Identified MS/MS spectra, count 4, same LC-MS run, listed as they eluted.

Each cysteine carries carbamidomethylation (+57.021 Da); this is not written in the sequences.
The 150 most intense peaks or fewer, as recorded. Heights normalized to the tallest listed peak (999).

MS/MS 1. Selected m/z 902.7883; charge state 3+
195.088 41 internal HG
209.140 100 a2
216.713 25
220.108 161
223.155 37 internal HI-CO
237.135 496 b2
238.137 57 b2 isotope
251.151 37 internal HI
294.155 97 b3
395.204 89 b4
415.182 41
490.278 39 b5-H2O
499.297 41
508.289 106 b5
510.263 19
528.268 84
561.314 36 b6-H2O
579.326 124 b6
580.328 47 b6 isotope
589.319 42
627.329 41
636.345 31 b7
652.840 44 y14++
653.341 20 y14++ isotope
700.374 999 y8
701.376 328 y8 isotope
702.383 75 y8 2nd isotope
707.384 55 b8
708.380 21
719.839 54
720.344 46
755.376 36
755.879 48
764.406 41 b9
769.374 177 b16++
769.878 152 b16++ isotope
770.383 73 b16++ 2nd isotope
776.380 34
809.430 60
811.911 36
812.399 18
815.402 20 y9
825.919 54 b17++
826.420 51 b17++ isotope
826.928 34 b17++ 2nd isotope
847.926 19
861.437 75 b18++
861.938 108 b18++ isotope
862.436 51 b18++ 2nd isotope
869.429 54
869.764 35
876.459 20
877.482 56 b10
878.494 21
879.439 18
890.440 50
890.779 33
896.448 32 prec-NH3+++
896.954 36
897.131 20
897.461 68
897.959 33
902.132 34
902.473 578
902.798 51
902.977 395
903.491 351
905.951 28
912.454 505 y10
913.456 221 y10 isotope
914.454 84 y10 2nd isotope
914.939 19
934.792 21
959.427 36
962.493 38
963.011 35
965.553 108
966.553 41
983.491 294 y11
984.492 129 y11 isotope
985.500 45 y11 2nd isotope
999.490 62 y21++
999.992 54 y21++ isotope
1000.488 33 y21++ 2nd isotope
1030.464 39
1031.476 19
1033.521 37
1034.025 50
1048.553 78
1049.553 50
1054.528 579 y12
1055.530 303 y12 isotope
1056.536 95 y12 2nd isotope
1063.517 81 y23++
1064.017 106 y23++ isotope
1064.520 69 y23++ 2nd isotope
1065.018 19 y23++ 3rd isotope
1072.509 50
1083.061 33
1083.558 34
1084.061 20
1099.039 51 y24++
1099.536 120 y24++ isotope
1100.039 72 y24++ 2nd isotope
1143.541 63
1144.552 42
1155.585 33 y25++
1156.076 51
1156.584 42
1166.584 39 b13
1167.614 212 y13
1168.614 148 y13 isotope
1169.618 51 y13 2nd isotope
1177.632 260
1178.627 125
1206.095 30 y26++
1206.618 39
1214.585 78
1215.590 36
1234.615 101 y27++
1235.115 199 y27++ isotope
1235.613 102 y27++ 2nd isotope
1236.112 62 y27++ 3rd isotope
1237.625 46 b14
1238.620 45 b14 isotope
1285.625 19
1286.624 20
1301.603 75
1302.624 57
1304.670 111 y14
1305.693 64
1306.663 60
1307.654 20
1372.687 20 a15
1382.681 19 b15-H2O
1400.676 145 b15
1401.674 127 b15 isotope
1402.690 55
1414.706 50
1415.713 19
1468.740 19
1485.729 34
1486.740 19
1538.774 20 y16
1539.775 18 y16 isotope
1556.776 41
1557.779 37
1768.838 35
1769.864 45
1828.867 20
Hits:
1. VHGTLAGAGISSDAYHIAAPDPTGAGAAR isolated at M+2: very high, 99%
Elemental formula: C116H182N36O39; Bond coverage: 18 of 28

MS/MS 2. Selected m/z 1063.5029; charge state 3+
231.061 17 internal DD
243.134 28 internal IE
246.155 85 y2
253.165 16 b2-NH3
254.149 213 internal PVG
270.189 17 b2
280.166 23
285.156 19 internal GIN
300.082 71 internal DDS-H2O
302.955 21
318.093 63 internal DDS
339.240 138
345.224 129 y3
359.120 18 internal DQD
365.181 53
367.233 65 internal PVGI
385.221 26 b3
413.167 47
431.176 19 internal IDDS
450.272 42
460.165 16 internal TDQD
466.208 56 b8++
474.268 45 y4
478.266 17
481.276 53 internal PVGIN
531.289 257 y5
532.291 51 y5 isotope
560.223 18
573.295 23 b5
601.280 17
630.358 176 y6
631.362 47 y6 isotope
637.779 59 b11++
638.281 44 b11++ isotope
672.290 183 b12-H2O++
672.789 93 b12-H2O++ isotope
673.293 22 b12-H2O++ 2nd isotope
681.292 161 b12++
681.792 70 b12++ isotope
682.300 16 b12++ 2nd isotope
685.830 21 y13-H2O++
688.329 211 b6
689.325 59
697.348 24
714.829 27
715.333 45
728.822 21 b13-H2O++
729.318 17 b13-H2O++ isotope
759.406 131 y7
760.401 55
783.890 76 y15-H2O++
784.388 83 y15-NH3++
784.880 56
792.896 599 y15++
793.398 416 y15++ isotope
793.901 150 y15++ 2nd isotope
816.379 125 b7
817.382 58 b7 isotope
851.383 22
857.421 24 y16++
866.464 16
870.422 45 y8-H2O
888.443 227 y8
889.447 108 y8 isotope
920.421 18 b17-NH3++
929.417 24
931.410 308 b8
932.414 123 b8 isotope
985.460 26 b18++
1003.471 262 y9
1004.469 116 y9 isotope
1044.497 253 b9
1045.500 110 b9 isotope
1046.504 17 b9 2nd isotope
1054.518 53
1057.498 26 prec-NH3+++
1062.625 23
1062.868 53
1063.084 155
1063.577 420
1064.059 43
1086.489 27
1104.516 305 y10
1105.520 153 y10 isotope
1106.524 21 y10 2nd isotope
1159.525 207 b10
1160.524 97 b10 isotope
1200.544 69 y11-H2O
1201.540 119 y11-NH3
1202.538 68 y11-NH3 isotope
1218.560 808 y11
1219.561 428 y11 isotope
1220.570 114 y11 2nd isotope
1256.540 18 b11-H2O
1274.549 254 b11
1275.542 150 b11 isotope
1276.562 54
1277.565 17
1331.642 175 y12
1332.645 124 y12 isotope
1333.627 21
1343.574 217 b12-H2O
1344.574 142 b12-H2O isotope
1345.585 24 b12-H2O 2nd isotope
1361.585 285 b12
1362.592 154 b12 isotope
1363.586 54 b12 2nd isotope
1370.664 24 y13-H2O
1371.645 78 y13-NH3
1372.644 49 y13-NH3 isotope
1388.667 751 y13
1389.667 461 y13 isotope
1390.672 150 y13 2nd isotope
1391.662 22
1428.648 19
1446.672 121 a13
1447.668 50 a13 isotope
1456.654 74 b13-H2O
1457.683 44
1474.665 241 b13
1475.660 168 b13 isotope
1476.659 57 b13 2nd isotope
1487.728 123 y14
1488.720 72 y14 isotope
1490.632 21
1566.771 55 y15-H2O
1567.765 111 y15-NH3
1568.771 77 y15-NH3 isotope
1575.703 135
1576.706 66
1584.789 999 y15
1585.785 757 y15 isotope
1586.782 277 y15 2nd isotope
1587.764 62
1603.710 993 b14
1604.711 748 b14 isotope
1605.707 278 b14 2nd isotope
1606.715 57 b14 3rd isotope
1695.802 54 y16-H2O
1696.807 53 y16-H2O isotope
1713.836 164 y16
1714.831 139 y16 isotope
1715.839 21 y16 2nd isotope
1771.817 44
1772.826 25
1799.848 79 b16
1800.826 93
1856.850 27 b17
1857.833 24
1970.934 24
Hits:
1. LRDSTDQDIDDSIEPVGINTDEEVGEVAR isolated at M+1: very high, 99%
Elemental formula: C130H211N37O56; Bond coverage: 25 of 28

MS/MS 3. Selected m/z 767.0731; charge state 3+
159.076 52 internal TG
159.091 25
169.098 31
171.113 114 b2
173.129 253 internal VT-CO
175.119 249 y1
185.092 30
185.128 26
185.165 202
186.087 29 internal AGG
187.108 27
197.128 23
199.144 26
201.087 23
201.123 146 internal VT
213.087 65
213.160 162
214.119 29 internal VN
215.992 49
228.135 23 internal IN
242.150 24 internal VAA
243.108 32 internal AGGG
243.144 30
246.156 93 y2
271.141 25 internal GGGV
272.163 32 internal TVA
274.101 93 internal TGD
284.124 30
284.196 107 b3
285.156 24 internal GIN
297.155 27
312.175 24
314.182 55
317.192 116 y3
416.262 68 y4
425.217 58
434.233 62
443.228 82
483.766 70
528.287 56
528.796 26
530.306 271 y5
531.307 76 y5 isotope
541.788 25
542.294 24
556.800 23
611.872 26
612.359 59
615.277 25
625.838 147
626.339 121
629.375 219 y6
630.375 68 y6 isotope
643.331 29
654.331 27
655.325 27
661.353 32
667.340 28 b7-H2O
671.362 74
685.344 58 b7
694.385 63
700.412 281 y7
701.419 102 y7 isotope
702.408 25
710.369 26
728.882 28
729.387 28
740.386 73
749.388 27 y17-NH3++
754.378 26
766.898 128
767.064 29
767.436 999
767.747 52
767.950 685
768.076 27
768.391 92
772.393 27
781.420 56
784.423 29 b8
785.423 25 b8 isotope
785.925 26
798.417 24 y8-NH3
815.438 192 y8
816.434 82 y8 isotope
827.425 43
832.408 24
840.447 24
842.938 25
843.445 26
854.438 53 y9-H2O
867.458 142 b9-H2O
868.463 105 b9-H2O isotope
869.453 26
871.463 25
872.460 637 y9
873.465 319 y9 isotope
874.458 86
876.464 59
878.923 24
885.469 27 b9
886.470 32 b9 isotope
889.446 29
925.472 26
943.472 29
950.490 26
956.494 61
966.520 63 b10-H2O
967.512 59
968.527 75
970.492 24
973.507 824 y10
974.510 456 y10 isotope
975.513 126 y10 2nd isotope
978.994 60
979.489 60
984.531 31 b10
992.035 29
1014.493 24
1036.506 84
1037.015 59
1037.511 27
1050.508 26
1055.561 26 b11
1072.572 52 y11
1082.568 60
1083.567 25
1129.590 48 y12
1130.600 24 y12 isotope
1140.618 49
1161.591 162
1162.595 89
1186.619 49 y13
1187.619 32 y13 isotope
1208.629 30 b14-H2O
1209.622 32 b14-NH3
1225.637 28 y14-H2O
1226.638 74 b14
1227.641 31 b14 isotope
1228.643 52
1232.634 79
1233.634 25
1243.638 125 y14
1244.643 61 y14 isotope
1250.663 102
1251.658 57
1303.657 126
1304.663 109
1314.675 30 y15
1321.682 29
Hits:
1. IGINTGEVTVAGGGVTGDAVNVAAR isolated at M+1: very high, 99%
Elemental formula: C96H164N30O35; Bond coverage: 20 of 24

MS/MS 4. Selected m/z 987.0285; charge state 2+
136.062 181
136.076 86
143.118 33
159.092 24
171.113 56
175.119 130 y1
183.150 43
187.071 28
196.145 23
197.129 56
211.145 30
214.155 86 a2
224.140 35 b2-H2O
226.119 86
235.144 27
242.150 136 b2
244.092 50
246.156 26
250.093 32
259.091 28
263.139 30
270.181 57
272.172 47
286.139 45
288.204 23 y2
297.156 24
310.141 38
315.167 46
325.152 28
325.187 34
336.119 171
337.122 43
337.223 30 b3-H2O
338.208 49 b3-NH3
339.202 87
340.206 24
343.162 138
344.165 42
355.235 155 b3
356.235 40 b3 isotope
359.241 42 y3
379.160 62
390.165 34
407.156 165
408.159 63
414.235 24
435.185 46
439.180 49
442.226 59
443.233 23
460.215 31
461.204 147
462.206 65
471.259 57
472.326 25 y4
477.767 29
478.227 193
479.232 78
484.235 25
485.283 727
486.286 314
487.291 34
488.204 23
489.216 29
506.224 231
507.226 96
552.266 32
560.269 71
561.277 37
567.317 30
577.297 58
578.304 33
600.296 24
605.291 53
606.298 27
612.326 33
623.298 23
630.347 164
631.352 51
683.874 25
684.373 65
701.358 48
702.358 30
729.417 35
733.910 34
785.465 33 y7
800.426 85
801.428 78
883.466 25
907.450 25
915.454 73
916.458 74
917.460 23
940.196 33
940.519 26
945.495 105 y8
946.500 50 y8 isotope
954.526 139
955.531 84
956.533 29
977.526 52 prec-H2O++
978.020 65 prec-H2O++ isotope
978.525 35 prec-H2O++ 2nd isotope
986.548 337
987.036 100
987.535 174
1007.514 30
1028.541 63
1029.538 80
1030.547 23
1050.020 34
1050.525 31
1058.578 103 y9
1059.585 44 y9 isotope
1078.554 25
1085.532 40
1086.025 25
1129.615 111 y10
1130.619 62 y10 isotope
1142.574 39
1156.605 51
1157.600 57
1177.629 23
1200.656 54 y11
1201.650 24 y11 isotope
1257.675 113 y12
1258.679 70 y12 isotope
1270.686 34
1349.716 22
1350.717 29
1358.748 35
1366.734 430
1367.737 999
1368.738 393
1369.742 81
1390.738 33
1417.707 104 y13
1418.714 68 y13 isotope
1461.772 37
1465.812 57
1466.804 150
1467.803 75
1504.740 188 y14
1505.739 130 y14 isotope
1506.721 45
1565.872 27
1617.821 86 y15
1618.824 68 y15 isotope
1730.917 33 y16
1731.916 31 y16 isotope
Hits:
1. QLLLSCGAALCNAQLALR isolated at M+1: very high, 99%
Elemental formula: C83H146N26O25S2; Bond coverage: 14 of 17

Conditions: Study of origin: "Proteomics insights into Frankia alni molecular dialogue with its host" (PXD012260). The sample was obtained from Frankia alni ACN14a. Sample details: strain: ACN14a. The peptides result from digestion with trypsin. Spectra from Q Exactive.